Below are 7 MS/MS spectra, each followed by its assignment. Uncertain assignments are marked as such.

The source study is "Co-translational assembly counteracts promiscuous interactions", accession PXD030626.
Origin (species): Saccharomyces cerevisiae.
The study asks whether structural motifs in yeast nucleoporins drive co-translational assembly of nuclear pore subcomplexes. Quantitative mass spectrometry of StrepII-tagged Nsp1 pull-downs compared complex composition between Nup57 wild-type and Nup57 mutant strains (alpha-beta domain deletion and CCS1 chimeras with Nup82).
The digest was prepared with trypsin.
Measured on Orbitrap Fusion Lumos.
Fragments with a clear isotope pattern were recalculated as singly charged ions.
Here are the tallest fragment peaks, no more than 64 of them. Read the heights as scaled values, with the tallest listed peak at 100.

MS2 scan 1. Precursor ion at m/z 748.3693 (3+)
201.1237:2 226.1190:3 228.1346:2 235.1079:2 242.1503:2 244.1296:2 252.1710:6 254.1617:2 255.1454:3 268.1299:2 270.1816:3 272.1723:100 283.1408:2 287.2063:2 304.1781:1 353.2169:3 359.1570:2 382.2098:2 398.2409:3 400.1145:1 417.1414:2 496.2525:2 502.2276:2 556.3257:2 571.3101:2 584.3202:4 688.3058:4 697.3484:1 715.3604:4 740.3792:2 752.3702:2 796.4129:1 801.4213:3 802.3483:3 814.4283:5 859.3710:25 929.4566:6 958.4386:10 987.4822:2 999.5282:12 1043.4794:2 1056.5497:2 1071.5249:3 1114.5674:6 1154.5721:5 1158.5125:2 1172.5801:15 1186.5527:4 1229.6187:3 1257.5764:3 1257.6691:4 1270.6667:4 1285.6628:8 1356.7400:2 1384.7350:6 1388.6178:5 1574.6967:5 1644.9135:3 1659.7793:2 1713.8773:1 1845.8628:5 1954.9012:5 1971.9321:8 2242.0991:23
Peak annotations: 242.1503 is int(LQ), 244.1296 is int(DK), 252.1710 is b2-H2O, 254.1617 is y2-H2O, 255.1454 is y2-NH3, 270.1816 is b2, 272.1723 is y2, 359.1570 is int(DKD), 398.2409 is b3, 417.1414 is int(WDD), 502.2276 is y4, 556.3257 is a4, 584.3202 is b4, 688.3058 is y5, 697.3484 is b5-H2O, 715.3604 is b5, 796.4129 is b6-H2O, 802.3483 is y6, 814.4283 is b6, 859.3710 is y7, 929.4566 is b7, 958.4386 is y8, 1071.5249 is y9, 1154.5721 is b9-H2O, 1172.5801 is b9, 1186.5527 is y10, 1257.6691 is a10, 1285.6628 is b10, 1356.7400 is a11, 1384.7350 is b11, 1659.7793 is y14, 1845.8628 is y15, 1954.9012 is b16-NH3, 1971.9321 is b16
Proposed peptide: [+27.9949]-KLQWMVDKDLVGNWDDPR
Reliability: 90%
Other possibilities: none found
Elemental formula: C100H151N27O30S | Matched intensity: 70% | Protein match: Glutamate--tRNA ligase, cytoplasmic (GUS1, P46655) | Species: Saccharomyces cerevisiae

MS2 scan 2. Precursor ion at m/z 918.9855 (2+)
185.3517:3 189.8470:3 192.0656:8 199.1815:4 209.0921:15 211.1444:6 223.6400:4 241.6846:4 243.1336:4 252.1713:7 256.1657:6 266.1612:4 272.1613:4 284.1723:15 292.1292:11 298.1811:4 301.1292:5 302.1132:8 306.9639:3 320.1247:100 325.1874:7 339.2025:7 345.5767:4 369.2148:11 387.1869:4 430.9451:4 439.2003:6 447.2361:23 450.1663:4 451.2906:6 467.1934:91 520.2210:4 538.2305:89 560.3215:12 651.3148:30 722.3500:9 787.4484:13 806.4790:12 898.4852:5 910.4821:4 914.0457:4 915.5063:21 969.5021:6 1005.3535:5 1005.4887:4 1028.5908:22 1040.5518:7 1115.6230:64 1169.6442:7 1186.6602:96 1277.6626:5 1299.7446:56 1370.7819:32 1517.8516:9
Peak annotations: 192.0656 is b1, 256.1657 is int(ALA), 266.1612 is y2-H2O, 272.1613 is int(LAS), 284.1723 is y2, 292.1292 is a2, 301.1292 is int(YH), 302.1132 is b2-H2O, 320.1247 is b2, 439.2003 is a3, 447.2361 is y3, 450.1663 is b3-NH3, 467.1934 is b3, 520.2210 is b4-H2O, 538.2305 is b4, 560.3215 is y4, 651.3148 is b5, 722.3500 is b6, 787.4484 is y6, 898.4852 is y7-NH3, 910.4821 is precursor-NH3^2, 915.5063 is y7, 1028.5908 is y8, 1115.6230 is y9, 1169.6442 is y10-NH3, 1186.6602 is y10, 1277.6626 is b11, 1299.7446 is y11, 1370.7819 is y12, 1517.8516 is y13
Proposed peptide: [+27.9949]-YQFALASLQNLLYHK
Reliability: 90%
Other possibilities: none found
Elemental formula: C87H129N21O23 | Matched intensity: 85% | Protein match: Methionine--tRNA ligase, cytoplasmic (MES1, P00958) | Species: Saccharomyces cerevisiae

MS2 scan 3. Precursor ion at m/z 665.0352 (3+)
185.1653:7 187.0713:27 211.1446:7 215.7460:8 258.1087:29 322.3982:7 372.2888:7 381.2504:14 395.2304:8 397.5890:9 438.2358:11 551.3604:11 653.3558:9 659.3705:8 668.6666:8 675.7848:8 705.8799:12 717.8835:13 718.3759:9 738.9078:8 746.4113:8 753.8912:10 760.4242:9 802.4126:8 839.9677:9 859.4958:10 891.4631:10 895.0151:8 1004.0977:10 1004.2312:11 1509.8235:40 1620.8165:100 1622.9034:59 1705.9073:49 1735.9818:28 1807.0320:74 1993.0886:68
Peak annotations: no ion series assigned
Proposed peptide: unassigned

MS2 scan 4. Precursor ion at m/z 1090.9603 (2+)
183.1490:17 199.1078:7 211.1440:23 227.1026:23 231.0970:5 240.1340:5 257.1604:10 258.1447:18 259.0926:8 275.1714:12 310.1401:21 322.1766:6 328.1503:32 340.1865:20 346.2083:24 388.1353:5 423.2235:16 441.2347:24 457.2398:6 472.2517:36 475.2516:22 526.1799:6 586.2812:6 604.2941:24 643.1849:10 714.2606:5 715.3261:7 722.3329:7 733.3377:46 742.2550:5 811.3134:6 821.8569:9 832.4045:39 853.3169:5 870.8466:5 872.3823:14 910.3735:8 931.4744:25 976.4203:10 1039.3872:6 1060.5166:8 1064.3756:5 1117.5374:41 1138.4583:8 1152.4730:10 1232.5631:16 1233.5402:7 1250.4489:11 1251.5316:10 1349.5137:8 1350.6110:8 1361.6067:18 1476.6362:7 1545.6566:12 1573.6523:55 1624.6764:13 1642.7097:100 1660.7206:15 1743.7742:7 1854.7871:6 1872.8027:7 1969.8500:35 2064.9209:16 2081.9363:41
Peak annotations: 183.1490 is a2, 199.1078 is int(TP), 211.1440 is b2, 227.1026 is int(PE), 231.0970 is int(ET), 257.1604 is y2-H2O, 258.1447 is y2-NH3, 259.0926 is int(EE), 275.1714 is y2, 310.1401 is int(PET-H2O), 322.1766 is b3-H2O, 328.1503 is int(PET), 340.1865 is b3, 346.2083 is y3, 388.1353 is int(EEE), 423.2235 is b4-H2O, 441.2347 is b4, 457.2398 is y4-H2O, 475.2516 is y4, 586.2812 is y5-H2O, 604.2941 is y5, 715.3261 is y6-H2O, 722.3329 is b7-H3PO4, 733.3377 is y6, 821.8569 is y15-H3PO4^2, 832.4045 is y7, 870.8466 is y15^2, 872.3823 is y16-H3PO4^2, 931.4744 is y8, 1060.5166 is y9, 1064.3756 is b9, 1117.5374 is y10, 1152.4730 is b11-H3PO4, 1232.5631 is y11, 1250.4489 is b11, 1251.5316 is b12-H3PO4, 1349.5137 is b12, 1350.6110 is b13-H3PO4, 1361.6067 is y12, 1476.6362 is y13, 1545.6566 is y14-H3PO4, 1642.7097 is y15-H3PO4, 1872.8027 is y17-H3PO4, 1969.8500 is y18-H3PO4
Proposed peptide: LPETPS[+79.9663]DEDGEVVEEEAQK
Reliability: 99%
Other possibilities: none found
Elemental formula: C87H138N21O42P | Matched intensity: 74% | Protein match: Nucleoporin NUP159 (NUP159, P40477) | Species: Saccharomyces cerevisiae

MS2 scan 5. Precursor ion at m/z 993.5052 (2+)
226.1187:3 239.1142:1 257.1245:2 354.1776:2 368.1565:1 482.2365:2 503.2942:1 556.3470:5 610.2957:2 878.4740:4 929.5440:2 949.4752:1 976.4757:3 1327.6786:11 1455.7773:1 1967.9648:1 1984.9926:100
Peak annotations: 1327.6786 is y12, 1455.7773 is y13
Proposed peptide: PNDGFKPSGGTLHELNFR
Reliability: 60%
Other possibilities: anything else, 40%

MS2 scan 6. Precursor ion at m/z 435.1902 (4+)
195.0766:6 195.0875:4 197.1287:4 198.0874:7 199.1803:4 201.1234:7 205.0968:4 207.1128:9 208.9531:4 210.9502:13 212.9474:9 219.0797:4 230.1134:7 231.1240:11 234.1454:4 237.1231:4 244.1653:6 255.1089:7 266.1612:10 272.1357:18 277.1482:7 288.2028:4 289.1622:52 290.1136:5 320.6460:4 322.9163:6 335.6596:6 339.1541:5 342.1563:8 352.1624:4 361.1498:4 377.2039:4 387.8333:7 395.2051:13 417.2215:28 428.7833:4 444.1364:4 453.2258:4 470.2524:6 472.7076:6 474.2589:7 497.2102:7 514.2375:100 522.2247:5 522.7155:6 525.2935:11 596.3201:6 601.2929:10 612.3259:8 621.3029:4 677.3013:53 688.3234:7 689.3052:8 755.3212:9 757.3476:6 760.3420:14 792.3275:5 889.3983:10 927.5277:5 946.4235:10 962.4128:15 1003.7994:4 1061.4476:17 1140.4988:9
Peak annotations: 195.0875 is int(HG), 205.0968 is int(GF), 219.0797 is int(MS), 230.1134 is b6^3, 266.1612 is b2, 272.1357 is y2-NH3, 289.1622 is y2, 335.6596 is b6-H2O^2, 339.1541 is y6^2, 342.1563 is int(HGF), 417.2215 is y4, 453.2258 is b4-NH3, 470.2524 is b4, 497.2102 is y5-NH3, 514.2375 is y5, 522.2247 is b10-H2O^2, 522.7155 is b10-NH3^2, 601.2929 is b5, 677.3013 is y6, 688.3234 is b6, 757.3476 is b7-H2O, 792.3275 is y7, 889.3983 is b8, 946.4235 is b9, 1061.4476 is b10
Proposed peptide: KHGFMSSNGDYD[-18.0106]GANR
Reliability: 90%
Other possibilities: none found
Elemental formula: C72H104N24O25S | Matched intensity: 60% | Protein match: Coatomer subunit delta (RET2, P43621) | Species: Saccharomyces cerevisiae

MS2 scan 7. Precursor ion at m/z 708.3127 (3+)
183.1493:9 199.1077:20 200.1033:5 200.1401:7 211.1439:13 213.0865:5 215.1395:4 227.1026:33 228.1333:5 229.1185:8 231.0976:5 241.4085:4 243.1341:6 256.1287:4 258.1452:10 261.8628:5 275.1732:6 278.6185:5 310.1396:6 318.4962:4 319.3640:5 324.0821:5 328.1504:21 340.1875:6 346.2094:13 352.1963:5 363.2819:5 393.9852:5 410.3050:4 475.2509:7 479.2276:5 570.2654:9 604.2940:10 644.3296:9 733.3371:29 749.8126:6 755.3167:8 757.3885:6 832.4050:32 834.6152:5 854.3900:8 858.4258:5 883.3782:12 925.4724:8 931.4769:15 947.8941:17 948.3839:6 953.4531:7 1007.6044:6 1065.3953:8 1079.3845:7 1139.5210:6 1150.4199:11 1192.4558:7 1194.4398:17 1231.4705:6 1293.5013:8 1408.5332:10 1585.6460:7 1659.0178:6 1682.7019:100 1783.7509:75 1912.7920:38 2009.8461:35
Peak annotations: 183.1493 is a2, 199.1077 is int(TP), 200.1033 is int(AQ), 211.1439 is b2, 213.0865 is int(ET-H2O), 227.1026 is int(PE), 229.1185 is int(VE), 231.0976 is int(ET), 258.1452 is y2-NH3, 275.1732 is y2, 310.1396 is int(PET-H2O), 324.0821 is int(DGE[+21.9819]), 328.1504 is int(PET), 340.1875 is b3, 346.2094 is y3, 475.2509 is y4, 570.2654 is y10^2, 604.2940 is y5, 733.3371 is y6, 749.8126 is y13^2, 832.4050 is y7, 883.3782 is y16-H2O^2, 931.4769 is y8, 947.8941 is y17-H2O^2, 948.3839 is y17-NH3^2, 1139.5210 is y10, 1192.4558 is b11, 1585.6460 is y14, 1682.7019 is y15, 1783.7509 is y16, 1912.7920 is y17, 2009.8461 is y18
Proposed peptide: LPETPSDEDGEVVEEEAQK with a sodium ion in place of a proton (+21.982 Da) (unlocalised)
Reliability: 90%
Other possibilities: none found
Protein match: Nucleoporin NUP159 (NUP159, P40477) | Species: Saccharomyces cerevisiae